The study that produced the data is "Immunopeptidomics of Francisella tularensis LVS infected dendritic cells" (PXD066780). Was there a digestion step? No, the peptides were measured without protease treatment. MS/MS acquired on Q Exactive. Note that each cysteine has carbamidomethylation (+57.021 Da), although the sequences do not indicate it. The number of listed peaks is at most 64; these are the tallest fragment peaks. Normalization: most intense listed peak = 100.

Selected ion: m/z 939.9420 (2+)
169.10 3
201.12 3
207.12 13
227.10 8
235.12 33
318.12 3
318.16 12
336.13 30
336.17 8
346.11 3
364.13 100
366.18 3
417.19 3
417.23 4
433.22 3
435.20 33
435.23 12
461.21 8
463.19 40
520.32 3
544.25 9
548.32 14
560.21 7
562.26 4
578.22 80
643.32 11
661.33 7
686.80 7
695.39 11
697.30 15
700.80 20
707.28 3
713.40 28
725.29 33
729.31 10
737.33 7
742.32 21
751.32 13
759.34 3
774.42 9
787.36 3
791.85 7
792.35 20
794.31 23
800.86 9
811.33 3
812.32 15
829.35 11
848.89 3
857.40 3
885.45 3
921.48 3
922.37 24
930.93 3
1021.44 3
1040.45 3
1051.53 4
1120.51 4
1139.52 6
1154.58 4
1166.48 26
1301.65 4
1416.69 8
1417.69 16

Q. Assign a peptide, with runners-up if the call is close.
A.
1. (pyro)-QDHVDFSQPEPHTVLF [very high]

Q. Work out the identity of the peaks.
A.
TV internal	201.12
PH-CO internal	207.12
PE internal	227.10
PH internal	235.12
PHT-H2O internal	318.16
a3	336.13
PHT internal	336.17
b3-H2O	346.11
b3	364.13
a4	435.20
PHTV internal	435.23
PEPH internal	461.21
b4	463.19
PHTVL internal	548.32
b5-H2O	560.21
PEPHT internal	562.26
b5	578.22
PEPHTV internal	661.33
y6-H2O	695.39
a6	697.30
b12++	700.80
b6-H2O	707.28
y6	713.40
b6	725.29
b13-H2O++	742.32
b13++	751.32
b14-H2O++	791.85
b7-H2O	794.31
b14++	800.86
b7	812.32
b15++	857.40
y8-H2O	921.48
b8-H2O	922.37
prec-H2O++	930.93
y10	1154.58
b10	1166.48
y11	1301.65
y12	1416.69